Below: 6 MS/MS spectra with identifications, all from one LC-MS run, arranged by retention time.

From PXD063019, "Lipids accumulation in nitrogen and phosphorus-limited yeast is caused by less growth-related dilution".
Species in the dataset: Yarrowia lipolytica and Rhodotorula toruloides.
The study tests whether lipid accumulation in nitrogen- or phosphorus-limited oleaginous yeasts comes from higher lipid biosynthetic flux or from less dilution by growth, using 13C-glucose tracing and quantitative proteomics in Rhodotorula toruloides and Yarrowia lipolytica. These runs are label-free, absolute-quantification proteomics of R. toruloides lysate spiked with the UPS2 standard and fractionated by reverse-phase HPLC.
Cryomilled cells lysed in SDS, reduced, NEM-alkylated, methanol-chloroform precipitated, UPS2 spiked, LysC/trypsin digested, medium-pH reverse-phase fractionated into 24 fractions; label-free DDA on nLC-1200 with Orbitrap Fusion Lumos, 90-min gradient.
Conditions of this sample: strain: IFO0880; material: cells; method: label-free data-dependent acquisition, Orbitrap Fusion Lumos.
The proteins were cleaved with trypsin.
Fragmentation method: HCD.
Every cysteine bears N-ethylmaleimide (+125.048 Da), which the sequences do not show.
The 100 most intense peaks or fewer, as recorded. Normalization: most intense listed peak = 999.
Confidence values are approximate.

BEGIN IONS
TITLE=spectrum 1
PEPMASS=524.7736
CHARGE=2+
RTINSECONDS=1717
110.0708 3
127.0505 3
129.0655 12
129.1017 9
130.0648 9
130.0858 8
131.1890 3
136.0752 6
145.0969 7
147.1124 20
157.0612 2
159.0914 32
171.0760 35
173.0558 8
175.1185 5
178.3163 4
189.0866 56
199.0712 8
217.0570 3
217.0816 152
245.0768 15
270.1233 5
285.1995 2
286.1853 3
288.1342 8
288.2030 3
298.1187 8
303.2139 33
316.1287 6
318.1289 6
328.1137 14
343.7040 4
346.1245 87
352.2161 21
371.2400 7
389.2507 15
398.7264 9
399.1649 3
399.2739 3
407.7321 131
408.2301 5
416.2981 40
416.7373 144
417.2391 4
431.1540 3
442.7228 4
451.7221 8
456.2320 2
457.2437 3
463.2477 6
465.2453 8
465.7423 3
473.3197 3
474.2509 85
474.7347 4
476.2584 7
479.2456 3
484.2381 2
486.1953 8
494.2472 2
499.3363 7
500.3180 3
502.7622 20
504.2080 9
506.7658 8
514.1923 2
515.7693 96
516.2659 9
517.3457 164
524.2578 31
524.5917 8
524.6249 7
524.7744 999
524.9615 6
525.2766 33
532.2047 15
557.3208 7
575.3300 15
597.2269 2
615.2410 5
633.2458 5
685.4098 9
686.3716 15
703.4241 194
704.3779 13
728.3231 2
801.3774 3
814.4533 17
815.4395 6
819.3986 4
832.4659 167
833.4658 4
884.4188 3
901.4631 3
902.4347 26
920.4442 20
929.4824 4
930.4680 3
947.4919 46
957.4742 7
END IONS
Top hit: TDEWTIRK
Match probability: 0.99
Also possible: -
Ions assigned:
| m/z | ion |
|---|---|
| 129.1017 | y1-H2O |
| 130.0858 | y1-NH3 |
| 147.1124 | y1 |
| 159.0914 | imm(W) |
| 189.0866 | a2 |
| 199.0712 | b2-H2O |
| 217.0816 | b2 |
| 245.0768 | internal DE |
| 270.1233 | internal WT-H2O |
| 286.1853 | y2-NH3 |
| 288.1342 | internal WT |
| 298.1187 | internal EW-H2O |
| 303.2139 | y2 |
| 316.1287 | internal EW |
| 318.1289 | a3 |
| 328.1137 | b3-H2O |
| 343.7040 | y5-NH3 2+ |
| 346.1245 | b3 |
| 352.2161 | y5 2+ |
| 371.2400 | internal TIR |
| 399.2739 | y3-NH3 |
| 407.7321 | y6-H2O 2+ |
| 408.2301 | y6-H2O 2+ isotope |
| 416.2981 | y3 |
| 416.7373 | y6 2+ |
| 417.2391 | y6 2+ isotope |
| 431.1540 | internal DEW |
| 451.7221 | b7 2+ |
| 465.2453 | y7-H2O 2+ |
| 465.7423 | y7-H2O 2+ isotope |
| 474.2509 | y7 2+ |
| 499.3363 | y4-H2O |
| 500.3180 | y4-NH3 |
| 504.2080 | a4 |
| 514.1923 | b4-H2O |
| 515.7693 | prec-H2O 2+ |
| 517.3457 | y4 |
| 524.7744 | prec 2+ |
| 525.2766 | prec 2+ isotope |
| 532.2047 | b4 |
| 557.3208 | internal WTIR |
| 615.2410 | b5-H2O |
| 633.2458 | b5 |
| 685.4098 | y5-H2O |
| 703.4241 | y5 |
| 728.3231 | b6-H2O |
| 814.4533 | y6-H2O |
| 815.4395 | y6-NH3 |
| 832.4659 | y6 |
| 833.4658 | y6 isotope |
| 884.4188 | b7-H2O |
| 902.4347 | b7 |
| 929.4824 | y7-H2O |
| 930.4680 | y7-NH3 |
| 947.4919 | y7 |

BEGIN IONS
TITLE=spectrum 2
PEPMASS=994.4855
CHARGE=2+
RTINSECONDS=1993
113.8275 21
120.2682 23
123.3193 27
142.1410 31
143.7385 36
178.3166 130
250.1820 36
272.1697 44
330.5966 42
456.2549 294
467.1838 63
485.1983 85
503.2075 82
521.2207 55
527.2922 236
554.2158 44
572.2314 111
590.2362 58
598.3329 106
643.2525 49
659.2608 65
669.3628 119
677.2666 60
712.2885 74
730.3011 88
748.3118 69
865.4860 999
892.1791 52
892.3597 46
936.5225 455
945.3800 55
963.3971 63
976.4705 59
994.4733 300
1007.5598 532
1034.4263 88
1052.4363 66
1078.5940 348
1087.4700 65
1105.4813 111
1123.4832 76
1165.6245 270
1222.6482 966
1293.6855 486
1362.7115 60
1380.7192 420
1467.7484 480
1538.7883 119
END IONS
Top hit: TSSSSASSAGSAAAPVAAAPSPR
Match probability: 0.99
Also possible: -
Ions assigned:
| m/z | ion |
|---|---|
| 272.1697 | y2 |
| 456.2549 | y4 |
| 503.2075 | b6-H2O |
| 521.2207 | b6 |
| 527.2922 | y5 |
| 590.2362 | b7-H2O |
| 598.3329 | y6 |
| 669.3628 | y7 |
| 677.2666 | b8-H2O |
| 748.3118 | b9-H2O |
| 865.4860 | y9 |
| 892.3597 | b11-H2O |
| 936.5225 | y10 |
| 963.3971 | b12-H2O |
| 1007.5598 | y11 |
| 1034.4263 | b13-H2O |
| 1052.4363 | b13 |
| 1078.5940 | y12 |
| 1105.4813 | b14-H2O |
| 1123.4832 | b14 |
| 1165.6245 | y13 |
| 1222.6482 | y14 |
| 1293.6855 | y15 |
| 1362.7115 | y16-H2O |
| 1380.7192 | y16 |
| 1467.7484 | y17 |
| 1538.7883 | y18 |

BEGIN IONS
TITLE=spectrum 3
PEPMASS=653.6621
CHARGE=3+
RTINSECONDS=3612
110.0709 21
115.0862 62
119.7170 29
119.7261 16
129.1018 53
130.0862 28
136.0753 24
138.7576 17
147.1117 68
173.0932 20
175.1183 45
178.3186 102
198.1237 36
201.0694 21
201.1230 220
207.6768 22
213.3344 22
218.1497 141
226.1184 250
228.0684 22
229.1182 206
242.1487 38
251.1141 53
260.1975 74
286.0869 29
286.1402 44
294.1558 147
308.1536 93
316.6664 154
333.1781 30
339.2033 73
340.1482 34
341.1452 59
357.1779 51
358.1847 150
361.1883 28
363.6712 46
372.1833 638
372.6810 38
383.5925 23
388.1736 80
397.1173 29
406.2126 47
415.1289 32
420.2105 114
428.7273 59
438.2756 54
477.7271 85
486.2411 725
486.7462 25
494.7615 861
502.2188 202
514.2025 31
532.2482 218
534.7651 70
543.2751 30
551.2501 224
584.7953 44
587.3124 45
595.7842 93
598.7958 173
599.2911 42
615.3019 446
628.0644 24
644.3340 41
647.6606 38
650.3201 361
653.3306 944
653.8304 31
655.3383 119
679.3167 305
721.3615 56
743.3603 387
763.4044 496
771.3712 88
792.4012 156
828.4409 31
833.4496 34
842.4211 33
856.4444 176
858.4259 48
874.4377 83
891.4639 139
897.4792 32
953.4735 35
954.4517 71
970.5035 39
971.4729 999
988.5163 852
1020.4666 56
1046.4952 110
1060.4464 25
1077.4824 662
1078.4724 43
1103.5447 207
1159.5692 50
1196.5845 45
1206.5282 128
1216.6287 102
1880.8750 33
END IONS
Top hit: (+42.01)-AHHNIQLDPQLVMSDAK
Match probability: 0.99
Also possible: -
Ions assigned:
| m/z | ion |
|---|---|
| 110.0709 | imm(H) |
| 129.1018 | y1-H2O |
| 130.0862 | y1-NH3 |
| 147.1117 | y1 |
| 198.1237 | internal PQ-CO |
| 201.1230 | y2-NH3 |
| 218.1497 | y2 |
| 226.1184 | internal PQ |
| 242.1487 | internal IQ |
| 251.1141 | b2 |
| 308.1536 | b5 2+ |
| 333.1781 | y3 |
| 339.2033 | internal PQL |
| 341.1452 | internal DPQ |
| 357.1779 | internal QLD |
| 363.6712 | b6-NH3 2+ |
| 372.1833 | b6 2+ |
| 388.1736 | b3 |
| 420.2105 | y4 |
| 428.7273 | b7 2+ |
| 438.2756 | internal PQLV |
| 477.7271 | b8-NH3 2+ |
| 486.2411 | b8 2+ |
| 486.7462 | b8 2+ isotope |
| 494.7615 | y9 2+ |
| 502.2188 | b4 |
| 534.7651 | b9 2+ |
| 543.2751 | y10-H2O 2+ |
| 551.2501 | y5 |
| 598.7958 | b10 2+ |
| 615.3019 | b5 |
| 647.6606 | prec-H2O 3+ |
| 650.3201 | y6 |
| 655.3383 | b11 2+ |
| 743.3603 | b6 |
| 763.4044 | y7 |
| 856.4444 | b7 |
| 874.4377 | y8-NH3 |
| 891.4639 | y8 |
| 954.4517 | b8-NH3 |
| 970.5035 | y9-H2O |
| 971.4729 | b8 |
| 988.5163 | y9 |
| 1103.5447 | y10 |
| 1196.5845 | b10 |
| 1216.6287 | y11 |
Probably co-isolated: VEGCLFGNGER (2+), giving y1 175.1183, b2 229.1182, b3 286.1402, y5 532.2482, y6 679.3167, y7 792.4012, y8 1020.4666, y9 1077.4824, y10 1206.5282

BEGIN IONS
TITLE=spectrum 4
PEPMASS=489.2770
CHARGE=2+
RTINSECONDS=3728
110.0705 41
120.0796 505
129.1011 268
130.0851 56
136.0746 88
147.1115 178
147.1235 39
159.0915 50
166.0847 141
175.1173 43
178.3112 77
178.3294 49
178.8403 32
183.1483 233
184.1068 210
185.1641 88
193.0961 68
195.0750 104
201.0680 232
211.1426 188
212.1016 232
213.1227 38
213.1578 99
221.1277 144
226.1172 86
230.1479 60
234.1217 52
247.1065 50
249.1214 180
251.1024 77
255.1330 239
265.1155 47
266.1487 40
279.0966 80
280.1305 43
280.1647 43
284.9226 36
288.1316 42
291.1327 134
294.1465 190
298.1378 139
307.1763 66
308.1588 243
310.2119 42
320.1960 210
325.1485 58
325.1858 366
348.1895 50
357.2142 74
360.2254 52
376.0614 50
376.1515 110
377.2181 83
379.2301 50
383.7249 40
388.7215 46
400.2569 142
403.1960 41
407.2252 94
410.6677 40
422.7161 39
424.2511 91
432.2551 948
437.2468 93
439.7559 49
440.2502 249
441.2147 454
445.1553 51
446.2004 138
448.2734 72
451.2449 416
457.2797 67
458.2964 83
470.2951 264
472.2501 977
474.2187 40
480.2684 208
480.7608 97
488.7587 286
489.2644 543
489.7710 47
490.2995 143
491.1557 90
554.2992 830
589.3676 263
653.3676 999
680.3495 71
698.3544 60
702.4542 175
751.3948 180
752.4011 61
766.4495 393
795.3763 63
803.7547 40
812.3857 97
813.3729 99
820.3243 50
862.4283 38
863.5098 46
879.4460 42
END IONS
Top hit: NPLVLFM(+15.99)K
Match probability: 0.99
Also possible: -
Ions assigned:
| m/z | ion |
|---|---|
| 120.0796 | imm(F) |
| 129.1011 | y1-H2O |
| 130.0851 | y1-NH3 |
| 147.1115 | y1 |
| 183.1483 | internal PL-CO |
| 184.1068 | a2 |
| 185.1641 | internal LV-CO |
| 195.0750 | b2-NH3 |
| 211.1426 | internal PL |
| 212.1016 | b2 |
| 213.1578 | internal LV |
| 230.1479 | y2-CH4SO |
| 294.1465 | y2 |
| 307.1763 | b3-H2O |
| 308.1588 | b3-NH3 |
| 310.2119 | internal PLV |
| 325.1858 | b3 |
| 360.2254 | internal VLF |
| 377.2181 | y3-CH4SO |
| 383.7249 | y6 2+ |
| 400.2569 | y7-CH4SO 2+ |
| 407.2252 | b4-NH3 |
| 424.2511 | b4 |
| 432.2551 | y7 2+ |
| 441.2147 | y3 |
| 457.2797 | prec-CH4SO 2+ |
| 480.2684 | prec-H2O 2+ |
| 480.7608 | prec-NH3 2+ |
| 490.2995 | y4-CH4SO |
| 554.2992 | y4 |
| 589.3676 | y5-CH4SO |
| 653.3676 | y5 |
| 702.4542 | y6-CH4SO |
| 766.4495 | y6 |
| 863.5098 | y7 |

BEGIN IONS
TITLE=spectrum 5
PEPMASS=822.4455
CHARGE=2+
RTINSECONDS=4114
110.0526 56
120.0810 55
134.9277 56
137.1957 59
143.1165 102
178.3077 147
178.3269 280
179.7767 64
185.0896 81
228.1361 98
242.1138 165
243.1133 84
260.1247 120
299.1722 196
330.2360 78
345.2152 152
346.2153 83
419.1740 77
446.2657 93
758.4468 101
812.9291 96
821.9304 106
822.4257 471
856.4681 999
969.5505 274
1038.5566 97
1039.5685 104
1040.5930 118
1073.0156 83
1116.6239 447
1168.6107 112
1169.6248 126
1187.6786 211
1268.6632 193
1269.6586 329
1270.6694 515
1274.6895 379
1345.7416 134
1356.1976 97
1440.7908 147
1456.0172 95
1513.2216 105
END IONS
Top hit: INAASAFLPLQTNQR
Match probability: 0.90
Also possible: -
Ions assigned:
| m/z | ion |
|---|---|
| 120.0810 | imm(F) |
| 228.1361 | b2 |
| 299.1722 | b3 |
| 856.4681 | y7 |
| 969.5505 | y8 |
| 1116.6239 | y9 |
| 1274.6895 | y11 |
| 1345.7416 | y12 |

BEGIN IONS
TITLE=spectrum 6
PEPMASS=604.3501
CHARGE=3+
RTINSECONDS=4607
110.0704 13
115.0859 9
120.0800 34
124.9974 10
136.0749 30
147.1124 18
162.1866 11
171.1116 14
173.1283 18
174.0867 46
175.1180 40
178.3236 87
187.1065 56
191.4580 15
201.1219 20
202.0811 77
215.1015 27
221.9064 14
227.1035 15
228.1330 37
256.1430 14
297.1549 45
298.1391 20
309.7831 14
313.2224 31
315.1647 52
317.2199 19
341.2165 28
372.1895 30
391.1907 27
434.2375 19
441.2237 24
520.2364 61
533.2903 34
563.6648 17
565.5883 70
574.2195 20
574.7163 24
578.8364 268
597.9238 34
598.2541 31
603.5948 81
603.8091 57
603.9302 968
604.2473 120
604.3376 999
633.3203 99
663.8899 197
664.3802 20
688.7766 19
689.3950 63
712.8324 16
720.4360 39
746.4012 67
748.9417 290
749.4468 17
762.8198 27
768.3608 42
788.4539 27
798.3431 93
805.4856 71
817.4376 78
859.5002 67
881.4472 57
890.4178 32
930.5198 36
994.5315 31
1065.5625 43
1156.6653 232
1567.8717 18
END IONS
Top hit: NSLGLGLPSIAVADSLRK
Match probability: 0.99
Also possible: -
Ions assigned:
| m/z | ion |
|---|---|
| 147.1124 | y1 |
| 171.1116 | internal LG |
| 173.1283 | internal SL-CO |
| 174.0867 | a2 |
| 201.1219 | internal SL |
| 202.0811 | b2 |
| 228.1330 | internal GLG |
| 297.1549 | b3-H2O |
| 298.1391 | b3-NH3 |
| 315.1647 | b3 |
| 341.2165 | internal LGLG |
| 372.1895 | b4 |
| 578.8364 | y11 2+ |
| 663.8899 | y13 2+ |
| 689.3950 | y6 |
| 720.4360 | y14 2+ |
| 748.9417 | y15 2+ |
| 749.4468 | y15 2+ isotope |
| 788.4539 | y7 |
| 805.4856 | y16 2+ |
| 859.5002 | y8 |
| 1156.6653 | y11 |